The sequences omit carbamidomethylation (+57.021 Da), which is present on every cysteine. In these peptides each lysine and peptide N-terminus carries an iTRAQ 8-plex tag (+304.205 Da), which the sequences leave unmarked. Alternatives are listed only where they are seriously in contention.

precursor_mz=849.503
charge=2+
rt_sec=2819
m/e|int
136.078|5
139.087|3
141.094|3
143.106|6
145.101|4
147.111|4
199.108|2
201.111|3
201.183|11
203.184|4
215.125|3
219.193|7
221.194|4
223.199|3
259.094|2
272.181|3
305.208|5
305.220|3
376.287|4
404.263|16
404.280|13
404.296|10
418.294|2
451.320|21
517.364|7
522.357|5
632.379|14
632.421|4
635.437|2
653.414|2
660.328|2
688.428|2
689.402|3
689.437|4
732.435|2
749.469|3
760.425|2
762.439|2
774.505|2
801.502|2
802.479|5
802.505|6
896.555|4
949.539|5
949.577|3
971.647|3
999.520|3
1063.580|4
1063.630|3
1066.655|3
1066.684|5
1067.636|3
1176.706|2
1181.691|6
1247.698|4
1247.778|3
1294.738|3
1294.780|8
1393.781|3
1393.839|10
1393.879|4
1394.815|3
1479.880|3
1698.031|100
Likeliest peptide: VIDGLFNLAK
How sure: 0.99
Next best: none close
Mods: only the fixed ones
Calculated monoisotopic mass: 1697.0337 Da
Share of listed intensity explained: 55%
Measured neutral mass: 1696.991 Da
Ion assignments:
mz,ion
376.29,a1
404.28,b1
451.32,y1
517.36,b2
522.36,y2
632.38,b3
635.44,y3
689.40,b4
732.44,y4-17
749.47,y4
774.51,a5
802.51,b5
896.56,y5
949.58,b6
1063.63,b7
1066.66,y7
1176.71,b8
1181.69,y8
1247.70,b9
1294.78,y9
1698.03,prec

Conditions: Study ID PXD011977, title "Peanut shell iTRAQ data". Sample from Arachis hypogaea. enzyme=trypsin. Data were collected on TripleTOF 5600.